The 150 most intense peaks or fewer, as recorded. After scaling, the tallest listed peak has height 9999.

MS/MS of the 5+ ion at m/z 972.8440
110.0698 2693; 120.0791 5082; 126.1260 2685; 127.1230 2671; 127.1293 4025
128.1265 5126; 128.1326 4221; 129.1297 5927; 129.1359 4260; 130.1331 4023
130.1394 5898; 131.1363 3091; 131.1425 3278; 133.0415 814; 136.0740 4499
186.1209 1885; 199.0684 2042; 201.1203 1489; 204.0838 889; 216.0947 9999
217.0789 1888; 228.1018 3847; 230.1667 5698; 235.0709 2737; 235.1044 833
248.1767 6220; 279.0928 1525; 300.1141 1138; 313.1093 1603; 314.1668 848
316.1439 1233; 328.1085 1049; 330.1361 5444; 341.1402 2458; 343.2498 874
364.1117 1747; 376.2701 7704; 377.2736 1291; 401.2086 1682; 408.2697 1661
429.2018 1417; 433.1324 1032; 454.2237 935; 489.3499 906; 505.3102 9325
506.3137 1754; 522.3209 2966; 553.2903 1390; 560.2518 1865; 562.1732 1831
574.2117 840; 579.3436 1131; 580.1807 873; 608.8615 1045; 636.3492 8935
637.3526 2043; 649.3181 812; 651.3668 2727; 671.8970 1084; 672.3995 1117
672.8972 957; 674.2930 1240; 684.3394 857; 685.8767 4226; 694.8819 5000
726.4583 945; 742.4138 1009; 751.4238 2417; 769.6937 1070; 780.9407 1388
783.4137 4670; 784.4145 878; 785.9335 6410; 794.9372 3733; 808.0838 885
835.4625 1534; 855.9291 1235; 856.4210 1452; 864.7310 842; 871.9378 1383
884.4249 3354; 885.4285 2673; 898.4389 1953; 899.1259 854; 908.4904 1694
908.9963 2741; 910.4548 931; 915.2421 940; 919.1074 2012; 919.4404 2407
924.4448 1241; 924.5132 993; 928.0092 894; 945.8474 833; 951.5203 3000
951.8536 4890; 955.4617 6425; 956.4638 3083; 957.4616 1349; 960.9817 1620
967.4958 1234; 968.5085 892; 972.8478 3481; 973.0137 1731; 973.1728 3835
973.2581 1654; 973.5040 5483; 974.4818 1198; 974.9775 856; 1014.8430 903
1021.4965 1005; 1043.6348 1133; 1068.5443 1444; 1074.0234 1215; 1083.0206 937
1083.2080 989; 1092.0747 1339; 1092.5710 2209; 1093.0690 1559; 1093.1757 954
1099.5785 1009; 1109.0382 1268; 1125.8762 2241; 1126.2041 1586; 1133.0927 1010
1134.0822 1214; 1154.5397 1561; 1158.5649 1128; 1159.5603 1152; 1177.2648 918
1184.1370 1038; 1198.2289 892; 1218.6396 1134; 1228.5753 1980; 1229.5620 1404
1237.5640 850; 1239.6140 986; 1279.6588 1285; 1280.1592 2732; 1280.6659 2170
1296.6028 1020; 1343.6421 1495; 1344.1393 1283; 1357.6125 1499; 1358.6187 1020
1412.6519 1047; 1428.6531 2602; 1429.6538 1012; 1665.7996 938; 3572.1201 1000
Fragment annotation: [(376.2701, "y1 +K(tmt)"), (505.3102, "y2 +E"), (636.3492, "y3 +M"), (783.4137, "y4 +F"), (898.4389, "y5 +D"), (955.4617, "y6 +G"), (1068.5443, "y7 +L"), (1228.5753, "y8 +C(cam)"), (1357.6125, "y9 +E"), (1428.6531, "y10 +A"), (316.1439, "int. SEV"), (341.1402, "int. PEN"), (364.1117, "int. SM(ox)E"), (429.2018, "int. QNVS"), (454.2237, "int. PENI"), (553.2903, "int. PENIV"), (110.0698, "imm H"), (120.0791, "imm F"), (133.0415, "imm C(cam)"), (136.0740, "imm Y"), (230.1667, "cleaved tag"), (126.1260, "reporter"), (127.1230, "reporter"), (127.1293, "reporter"), (128.1265, "reporter"), (128.1326, "reporter"), (129.1297, "reporter"), (129.1359, "reporter"), (130.1331, "reporter"), (130.1394, "reporter"), (131.1363, "reporter"), (131.1425, "reporter"), (377.2736, "y1 isotope"), (506.3137, "y2 isotope"), (637.3526, "y3 isotope"), (784.4145, "y4 isotope"), (956.4638, "y6 isotope"), (957.4616, "y6 2nd isotope"), (1358.6187, "y9 isotope"), (1429.6538, "y10 isotope")]
Candidates, best first:
- (tmt)-SQNVSM(ox)ESEVYDTPENIVHGSGSQLFDHVAEC(cam)LGDFMEK(tmt) (prob. 90%)
Modified residues: a TMT 6/10/11-plex tag on the N-terminus, oxidation on M6, carbamidomethylation on C32 and a TMT 6/10/11-plex tag on K39
Molecular formula: C202[13C]8H321N51[15N]2O73S3
Share of listed intensity explained: 40%
Bonds covered: 10 of 38
Taxon: Mus musculus
Neutral mass: 4859.184 Da
Residues the ladder does not order: S1-V29

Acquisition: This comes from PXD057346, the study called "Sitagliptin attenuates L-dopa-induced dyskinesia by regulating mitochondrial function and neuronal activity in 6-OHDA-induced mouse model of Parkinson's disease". Organism: Mus musculus. Conditions of this sample: run type: fraction series; material: striatum; mixed conditions: vehicle + L-dopa and sitagliptin + L-dopa; fraction: fraction 09. Protease for the digest: trypsin. The fragmentation method was HCD, and the measurements were made on Orbitrap Exploris 240.